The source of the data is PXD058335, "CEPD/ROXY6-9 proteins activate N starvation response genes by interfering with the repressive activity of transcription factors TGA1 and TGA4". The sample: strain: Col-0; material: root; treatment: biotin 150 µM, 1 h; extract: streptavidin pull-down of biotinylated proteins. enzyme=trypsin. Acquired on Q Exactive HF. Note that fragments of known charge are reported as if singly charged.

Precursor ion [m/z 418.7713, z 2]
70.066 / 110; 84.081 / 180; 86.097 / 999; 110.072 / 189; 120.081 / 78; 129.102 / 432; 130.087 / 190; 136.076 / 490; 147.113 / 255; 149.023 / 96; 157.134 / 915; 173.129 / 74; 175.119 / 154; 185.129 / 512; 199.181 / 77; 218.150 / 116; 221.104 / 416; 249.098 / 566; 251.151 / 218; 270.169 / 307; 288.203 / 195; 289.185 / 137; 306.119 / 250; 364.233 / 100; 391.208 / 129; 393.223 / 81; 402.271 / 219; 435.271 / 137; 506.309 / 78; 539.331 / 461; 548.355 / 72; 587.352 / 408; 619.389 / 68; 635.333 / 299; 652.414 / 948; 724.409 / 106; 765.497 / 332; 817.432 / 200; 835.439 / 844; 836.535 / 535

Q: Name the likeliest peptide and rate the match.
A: ALIHLAAK
Match confidence: 99%

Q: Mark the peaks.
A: imm K-NH3 (84.08), imm L/I (86.10), imm H (110.07), y1-H2O (129.10), y1-NH3 (130.09), y1 (147.11), a2 (157.13), b2 (185.13), y2 (218.15), internal-IH (251.15), y5²⁺ (270.17), y3 (289.19), internal-LIH (364.23), internal-HLAA (393.22), y4 (402.27), b4 (435.27), y5 (539.33), b5 (548.36), b6 (619.39), y6 (652.41), y7 (765.50), precursor (836.54)